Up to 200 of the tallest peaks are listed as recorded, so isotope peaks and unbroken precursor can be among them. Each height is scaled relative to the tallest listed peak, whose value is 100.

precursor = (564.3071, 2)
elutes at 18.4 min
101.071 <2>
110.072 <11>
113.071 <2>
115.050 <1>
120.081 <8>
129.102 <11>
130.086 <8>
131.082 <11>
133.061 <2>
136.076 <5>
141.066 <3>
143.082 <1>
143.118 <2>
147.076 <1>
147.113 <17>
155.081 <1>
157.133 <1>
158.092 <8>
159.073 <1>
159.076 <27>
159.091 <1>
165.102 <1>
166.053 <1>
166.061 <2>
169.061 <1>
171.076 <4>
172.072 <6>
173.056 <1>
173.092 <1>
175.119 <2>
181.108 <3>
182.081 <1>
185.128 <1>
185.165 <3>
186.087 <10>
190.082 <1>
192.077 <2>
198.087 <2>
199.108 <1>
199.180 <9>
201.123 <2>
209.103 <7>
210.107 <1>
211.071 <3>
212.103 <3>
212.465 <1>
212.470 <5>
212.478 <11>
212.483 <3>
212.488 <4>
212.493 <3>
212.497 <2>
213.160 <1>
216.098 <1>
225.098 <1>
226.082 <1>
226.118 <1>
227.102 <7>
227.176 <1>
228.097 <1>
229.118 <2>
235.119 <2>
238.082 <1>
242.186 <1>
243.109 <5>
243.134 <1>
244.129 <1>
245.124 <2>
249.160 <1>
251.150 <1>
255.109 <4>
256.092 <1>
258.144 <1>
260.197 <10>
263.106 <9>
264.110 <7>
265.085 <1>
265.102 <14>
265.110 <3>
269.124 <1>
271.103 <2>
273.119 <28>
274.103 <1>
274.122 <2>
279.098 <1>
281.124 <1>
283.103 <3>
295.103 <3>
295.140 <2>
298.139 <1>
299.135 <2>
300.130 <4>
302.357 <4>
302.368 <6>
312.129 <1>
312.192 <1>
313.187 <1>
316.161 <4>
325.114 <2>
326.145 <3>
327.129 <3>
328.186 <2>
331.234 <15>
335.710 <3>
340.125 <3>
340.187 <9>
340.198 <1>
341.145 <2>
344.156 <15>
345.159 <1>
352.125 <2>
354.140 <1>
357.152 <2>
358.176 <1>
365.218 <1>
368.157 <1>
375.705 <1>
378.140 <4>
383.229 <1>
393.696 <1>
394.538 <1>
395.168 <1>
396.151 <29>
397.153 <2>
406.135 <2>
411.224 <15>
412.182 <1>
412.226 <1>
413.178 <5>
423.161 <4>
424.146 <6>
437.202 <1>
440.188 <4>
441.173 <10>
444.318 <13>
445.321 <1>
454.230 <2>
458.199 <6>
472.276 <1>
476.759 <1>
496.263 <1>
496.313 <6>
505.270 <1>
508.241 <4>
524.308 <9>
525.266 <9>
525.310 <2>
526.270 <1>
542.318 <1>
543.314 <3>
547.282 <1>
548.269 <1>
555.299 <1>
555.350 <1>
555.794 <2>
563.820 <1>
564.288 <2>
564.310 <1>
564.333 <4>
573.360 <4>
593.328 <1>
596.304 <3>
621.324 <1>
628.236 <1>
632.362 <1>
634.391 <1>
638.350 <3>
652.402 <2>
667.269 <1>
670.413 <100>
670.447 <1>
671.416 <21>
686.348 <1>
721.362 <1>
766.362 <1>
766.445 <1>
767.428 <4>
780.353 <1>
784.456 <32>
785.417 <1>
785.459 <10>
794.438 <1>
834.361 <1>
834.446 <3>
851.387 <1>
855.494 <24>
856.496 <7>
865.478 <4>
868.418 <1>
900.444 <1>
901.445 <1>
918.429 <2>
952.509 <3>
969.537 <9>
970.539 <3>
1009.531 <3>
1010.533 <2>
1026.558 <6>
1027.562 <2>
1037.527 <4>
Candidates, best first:
* TGNANPELALK | 99%
Mods: none
Intensity explained: 63%
Peptide ends: one end was not made by the enzyme
Residues the ladder does not order: none
Assignments:
129.10,y1-H2O
130.09,y1-NH3
131.08,a2
141.07,b2-H2O
147.11,y1
157.13,internal LA-CO
158.09,internal NA-CO
159.08,b2
172.07,internal GN
185.13,internal LA
186.09,internal NA
199.11,internal PE-CO
212.10,internal NP
227.10,internal PE
242.19,y2-H2O
243.11,internal GNA
243.13,internal EL
245.12,a3
255.11,b3-H2O
256.09,b3-NH3
260.20,y2
273.12,b3
274.12,b3 isotope
300.13,internal NAN
316.16,a4
326.15,b4-H2O
327.13,b4-NH3
331.23,y3
335.71,y6(2+)
340.19,internal PEL
341.15,internal NPE
344.16,b4
345.16,b4 isotope
357.15,internal GNAN
411.22,internal PELA
412.18,internal ANPE
412.23,internal PELA isotope
440.19,b5-H2O
441.17,b5-NH3
444.32,y4
445.32,y4 isotope
454.23,internal NPEL
458.20,b5
476.76,y9-NH3(2+)
505.27,y10-NH3(2+)
524.31,internal PELAL
525.31,internal PELAL isotope
555.30,prec-H2O(2+)
555.35,y5-H2O
555.79,prec-NH3(2+)
564.31,prec(2+)
573.36,y5
652.40,y6-H2O
667.27,b7-NH3
670.41,y6
671.42,y6 isotope
766.45,y7-H2O
767.43,y7-NH3
780.35,b8-NH3
784.46,y7
785.46,y7 isotope
851.39,b9-NH3
855.49,y8
856.50,y8 isotope
868.42,b9
952.51,y9-NH3
969.54,y9
970.54,y9 isotope
1009.53,y10-NH3
1010.53,y10-NH3 isotope
1026.56,y10
1027.56,y10 isotope

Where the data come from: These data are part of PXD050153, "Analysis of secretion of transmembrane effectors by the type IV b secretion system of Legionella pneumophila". The sample material stems from Legionella pneumophila. The digestion used trypsin. Mass spectrometer Q Exactive, fragmentation HCD.